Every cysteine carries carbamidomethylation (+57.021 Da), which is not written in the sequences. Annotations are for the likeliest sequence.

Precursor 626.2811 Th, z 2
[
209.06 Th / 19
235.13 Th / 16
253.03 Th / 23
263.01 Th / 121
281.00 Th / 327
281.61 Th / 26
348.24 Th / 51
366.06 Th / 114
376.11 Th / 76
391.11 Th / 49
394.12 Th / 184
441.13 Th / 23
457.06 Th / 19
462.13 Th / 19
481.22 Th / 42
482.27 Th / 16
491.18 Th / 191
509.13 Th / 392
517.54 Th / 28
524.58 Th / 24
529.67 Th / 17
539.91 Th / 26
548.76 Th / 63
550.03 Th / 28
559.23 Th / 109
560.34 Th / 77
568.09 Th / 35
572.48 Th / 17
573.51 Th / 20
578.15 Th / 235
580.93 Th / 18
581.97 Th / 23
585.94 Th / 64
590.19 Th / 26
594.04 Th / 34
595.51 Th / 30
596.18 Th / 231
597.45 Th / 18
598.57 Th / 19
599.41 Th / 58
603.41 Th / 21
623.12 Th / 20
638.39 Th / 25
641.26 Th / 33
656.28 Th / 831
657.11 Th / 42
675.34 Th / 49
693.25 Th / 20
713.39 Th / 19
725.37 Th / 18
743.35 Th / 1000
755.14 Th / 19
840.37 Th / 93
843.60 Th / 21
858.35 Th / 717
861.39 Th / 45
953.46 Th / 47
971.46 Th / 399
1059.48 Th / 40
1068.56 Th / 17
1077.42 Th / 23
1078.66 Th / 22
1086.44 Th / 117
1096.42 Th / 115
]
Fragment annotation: [(253.03, "a2+"), (263.01, "b2-H2O+"), (281.00, "b2+"), (366.06, "a3+"), (376.11, "b3-H2O+"), (391.11, "y3+"), (394.12, "b3+"), (481.22, "a4+"), (491.18, "b4-H2O+"), (509.13, "b4+"), (559.23, "y5+"), (578.15, "b5-H2O+"), (596.18, "b5+"), (638.39, "y6-H2O+"), (656.28, "y6+"), (657.11, "y6+ isotope"), (675.34, "b6-H2O+"), (693.25, "b6+"), (743.35, "y7+"), (840.37, "y8-H2O+"), (858.35, "y8+"), (861.39, "b8+"), (953.46, "y9-H2O+"), (971.46, "y9+"), (1059.48, "b10-H2O+"), (1077.42, "b10+"), (1086.44, "y10+")]
Proposed sequence: [+27.9949]-HDIDSPPASER - fairly confident
Molecular formula: C51H78N16O21
Precursor mass error: -4.1 ppm
Share of listed intensity explained: 83%
Order taken from the database: P7-A8, S9-E10

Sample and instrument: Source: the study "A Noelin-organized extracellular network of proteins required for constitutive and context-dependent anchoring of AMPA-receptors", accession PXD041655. Organisms in this study: Mus musculus and Rattus norvegicus. The digest was prepared with trypsin. Which fragmentation method? CID. Fragments were measured at unit resolution, so match them within 0.5 m/z.